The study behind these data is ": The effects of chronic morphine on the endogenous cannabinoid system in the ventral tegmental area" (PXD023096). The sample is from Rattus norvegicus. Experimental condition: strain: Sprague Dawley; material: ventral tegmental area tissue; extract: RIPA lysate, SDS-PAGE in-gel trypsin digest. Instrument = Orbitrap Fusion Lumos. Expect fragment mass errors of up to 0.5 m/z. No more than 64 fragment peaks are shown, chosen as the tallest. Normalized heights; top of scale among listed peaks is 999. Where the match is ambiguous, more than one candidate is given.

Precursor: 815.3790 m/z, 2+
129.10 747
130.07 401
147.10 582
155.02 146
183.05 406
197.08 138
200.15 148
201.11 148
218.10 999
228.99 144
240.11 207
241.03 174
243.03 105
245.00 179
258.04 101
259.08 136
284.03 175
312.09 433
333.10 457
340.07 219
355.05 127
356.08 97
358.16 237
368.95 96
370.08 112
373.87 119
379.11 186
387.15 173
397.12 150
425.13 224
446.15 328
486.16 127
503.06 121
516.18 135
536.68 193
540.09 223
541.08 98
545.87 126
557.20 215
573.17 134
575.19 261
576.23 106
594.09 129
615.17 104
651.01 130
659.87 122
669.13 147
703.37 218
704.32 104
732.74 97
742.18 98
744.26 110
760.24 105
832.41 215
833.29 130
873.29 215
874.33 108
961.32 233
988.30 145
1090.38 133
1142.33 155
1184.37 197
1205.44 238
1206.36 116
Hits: {"(-17.03)-QAELDEEEKEIDAK": "99%"}
Monoisotopic mass: 1628.7417 Da | Precursor error: +1.1 ppm | Share of listed intensity explained: 60% | Bond coverage: 12 of 13 | Neutral mass: 1628.743 Da
What each peak is: 147.10 (y1), 218.10 (y2), 333.10 (y3), 446.15 (y4), 575.19 (y5), 703.37 (y6), 832.41 (y7), 961.32 (y8), 1090.38 (y9), 545.87 (y9++), 1205.44 (y10), 659.87 (y11++), 183.05 (b2), 312.09 (b3), 425.13 (b4), 540.09 (b5), 669.13 (b6), 1184.37 (b10), 129.10 (y1-H2O), 200.15 (y2-H2O), 557.20 (y5-H2O), 155.02 (a2), 284.03 (a3), 397.12 (a4), 541.08 (b5 isotope), 576.23 (y5 isotope), 704.32 (y6 isotope), 833.29 (y7 isotope), 1206.36 (y10 isotope)